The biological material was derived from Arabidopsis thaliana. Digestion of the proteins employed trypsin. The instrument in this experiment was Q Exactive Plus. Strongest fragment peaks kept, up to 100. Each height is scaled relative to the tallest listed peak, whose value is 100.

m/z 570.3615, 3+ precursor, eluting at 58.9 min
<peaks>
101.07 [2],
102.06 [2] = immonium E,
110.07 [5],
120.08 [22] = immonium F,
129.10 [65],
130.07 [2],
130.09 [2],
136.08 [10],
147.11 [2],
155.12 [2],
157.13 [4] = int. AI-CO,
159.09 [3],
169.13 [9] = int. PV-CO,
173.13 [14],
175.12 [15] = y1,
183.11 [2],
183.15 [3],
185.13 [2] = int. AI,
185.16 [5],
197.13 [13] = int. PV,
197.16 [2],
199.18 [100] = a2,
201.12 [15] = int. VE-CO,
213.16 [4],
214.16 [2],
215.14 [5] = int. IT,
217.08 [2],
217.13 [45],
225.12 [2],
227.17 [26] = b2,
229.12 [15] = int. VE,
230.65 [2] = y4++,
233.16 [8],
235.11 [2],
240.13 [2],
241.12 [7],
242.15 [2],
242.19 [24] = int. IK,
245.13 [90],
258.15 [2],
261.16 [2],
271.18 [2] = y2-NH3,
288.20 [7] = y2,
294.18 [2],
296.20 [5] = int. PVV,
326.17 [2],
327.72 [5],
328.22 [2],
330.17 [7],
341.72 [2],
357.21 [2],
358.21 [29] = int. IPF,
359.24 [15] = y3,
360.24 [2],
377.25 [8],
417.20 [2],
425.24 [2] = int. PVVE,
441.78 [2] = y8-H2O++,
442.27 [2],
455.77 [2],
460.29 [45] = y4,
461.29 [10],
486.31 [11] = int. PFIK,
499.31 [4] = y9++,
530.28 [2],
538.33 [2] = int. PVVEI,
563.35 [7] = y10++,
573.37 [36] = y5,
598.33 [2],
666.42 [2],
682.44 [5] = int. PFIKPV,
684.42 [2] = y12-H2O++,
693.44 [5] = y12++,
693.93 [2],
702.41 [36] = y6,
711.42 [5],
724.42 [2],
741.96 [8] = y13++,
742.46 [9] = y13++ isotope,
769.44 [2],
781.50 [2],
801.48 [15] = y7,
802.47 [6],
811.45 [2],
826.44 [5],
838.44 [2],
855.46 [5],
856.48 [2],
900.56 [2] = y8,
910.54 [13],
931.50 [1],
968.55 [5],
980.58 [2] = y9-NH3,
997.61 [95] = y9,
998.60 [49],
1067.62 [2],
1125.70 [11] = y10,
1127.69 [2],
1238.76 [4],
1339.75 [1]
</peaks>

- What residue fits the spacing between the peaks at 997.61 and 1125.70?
  Gap: 128.09 | Match: lysine (K) | Residue mass: 128.09

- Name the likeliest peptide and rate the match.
  IIPFIKPVVEITAIR
Confidence: secure, 99%

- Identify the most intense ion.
  At m/z 199.18 the ion is a2, which denotes the first 2 residues (II), charge 1+, minus CO.

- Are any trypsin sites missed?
  The peptide contains none.

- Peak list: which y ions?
  y1, y2, y3, y4, y5, y6, y7, y8, y9, y10, y12 and y13.